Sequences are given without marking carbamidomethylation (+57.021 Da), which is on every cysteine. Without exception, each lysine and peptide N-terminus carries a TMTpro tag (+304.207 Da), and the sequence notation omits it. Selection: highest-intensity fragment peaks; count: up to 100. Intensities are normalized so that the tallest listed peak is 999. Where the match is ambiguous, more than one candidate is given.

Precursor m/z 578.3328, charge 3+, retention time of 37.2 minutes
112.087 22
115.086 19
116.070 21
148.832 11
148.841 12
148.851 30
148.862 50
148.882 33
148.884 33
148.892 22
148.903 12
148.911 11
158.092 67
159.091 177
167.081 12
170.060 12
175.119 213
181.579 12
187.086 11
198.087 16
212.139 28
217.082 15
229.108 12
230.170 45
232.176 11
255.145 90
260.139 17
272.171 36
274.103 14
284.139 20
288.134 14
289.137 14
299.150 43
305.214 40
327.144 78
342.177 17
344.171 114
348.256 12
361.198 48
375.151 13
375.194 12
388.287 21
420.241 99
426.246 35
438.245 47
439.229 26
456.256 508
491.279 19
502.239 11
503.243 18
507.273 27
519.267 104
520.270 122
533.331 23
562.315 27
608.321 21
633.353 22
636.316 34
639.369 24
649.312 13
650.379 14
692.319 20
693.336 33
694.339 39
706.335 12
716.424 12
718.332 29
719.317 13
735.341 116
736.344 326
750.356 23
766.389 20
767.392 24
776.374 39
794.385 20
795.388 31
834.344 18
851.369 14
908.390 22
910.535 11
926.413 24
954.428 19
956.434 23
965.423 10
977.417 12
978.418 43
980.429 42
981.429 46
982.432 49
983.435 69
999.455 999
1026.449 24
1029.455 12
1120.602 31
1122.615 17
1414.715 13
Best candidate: DAAAKPDPSPR, probability 99%
Precursor mass error: +0.1 ppm | Intensity explained: 26% | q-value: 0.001 | Order not shown by the fragments: P6-D7, P8-S9
Peak identities: 112.087: imm. R-17, 158.092: y1-17, 175.119: y1, 255.145: y2-17, 272.171: y2, 305.214: cleaved tag, 342.177: y3-17, 420.241: b1, 438.245: y4-18, 439.229: y4-17, 456.256: y4, 491.279: b2, 533.331: b5^2, 562.315: b3, 633.353: b4, 639.369: b7^2, 716.424: int(AKPD)
Probably mixed in: DSEGTWR (2+), giving 361.198: y2, 507.273: b2, 519.267: y4, 636.316: b3, 693.336: b4, 735.341: y6, 794.385: b5

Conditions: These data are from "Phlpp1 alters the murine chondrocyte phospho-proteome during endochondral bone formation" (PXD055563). Sample organism: Mus musculus. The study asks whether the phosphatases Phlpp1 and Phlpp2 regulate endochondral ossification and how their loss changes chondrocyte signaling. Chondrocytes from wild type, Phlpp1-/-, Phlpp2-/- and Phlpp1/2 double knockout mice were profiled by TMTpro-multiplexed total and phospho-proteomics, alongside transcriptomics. The sample: material: chondrocytes; extract: total protein (unenriched); fraction: 01. For digestion, trypsin was used. Spectra from Orbitrap Fusion Lumos.